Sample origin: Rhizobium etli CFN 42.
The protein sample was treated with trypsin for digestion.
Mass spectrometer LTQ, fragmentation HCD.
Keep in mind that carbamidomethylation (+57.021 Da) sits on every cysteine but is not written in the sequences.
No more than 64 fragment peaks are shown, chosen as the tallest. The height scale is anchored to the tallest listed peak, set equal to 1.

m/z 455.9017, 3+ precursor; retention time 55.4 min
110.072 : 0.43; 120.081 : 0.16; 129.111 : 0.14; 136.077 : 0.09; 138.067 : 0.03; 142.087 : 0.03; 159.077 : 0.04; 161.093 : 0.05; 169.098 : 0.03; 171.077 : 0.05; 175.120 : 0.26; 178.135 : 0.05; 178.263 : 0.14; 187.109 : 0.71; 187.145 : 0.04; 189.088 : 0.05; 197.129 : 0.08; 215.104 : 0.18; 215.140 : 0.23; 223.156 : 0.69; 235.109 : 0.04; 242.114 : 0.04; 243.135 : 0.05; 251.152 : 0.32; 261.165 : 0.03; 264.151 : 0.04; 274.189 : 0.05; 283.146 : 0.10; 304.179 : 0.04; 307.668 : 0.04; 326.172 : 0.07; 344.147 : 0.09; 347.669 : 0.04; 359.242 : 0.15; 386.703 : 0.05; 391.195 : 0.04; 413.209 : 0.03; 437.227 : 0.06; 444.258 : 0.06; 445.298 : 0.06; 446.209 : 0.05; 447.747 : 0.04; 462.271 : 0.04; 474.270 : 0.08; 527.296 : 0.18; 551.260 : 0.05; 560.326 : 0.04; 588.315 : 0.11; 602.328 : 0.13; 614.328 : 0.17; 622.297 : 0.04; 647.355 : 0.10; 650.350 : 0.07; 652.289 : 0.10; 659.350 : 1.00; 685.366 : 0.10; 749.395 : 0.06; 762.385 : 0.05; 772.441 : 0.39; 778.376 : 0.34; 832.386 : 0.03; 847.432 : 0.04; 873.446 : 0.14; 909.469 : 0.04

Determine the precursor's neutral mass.
Take the m/z, subtract 1.00728, multiply what remains by 3, and you get 1364.683 Da.

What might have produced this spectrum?
DVEITSASTTSVR (confident)

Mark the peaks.
175.120	y1
187.109	a2
215.104	b2
274.189	y2
344.147	b3
444.258	y4-H2O
462.271	y4
650.350	y6
909.469	y9

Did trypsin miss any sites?
Missed cleavages: none.

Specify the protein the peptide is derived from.
Monophenol monooxygenase protein (RHE_PD00076, Q8KIL0), residues 507 to 519.

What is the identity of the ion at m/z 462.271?
m/z 462.271 is due to y4, that is, the last 4 residues (TSVR), charge 1+.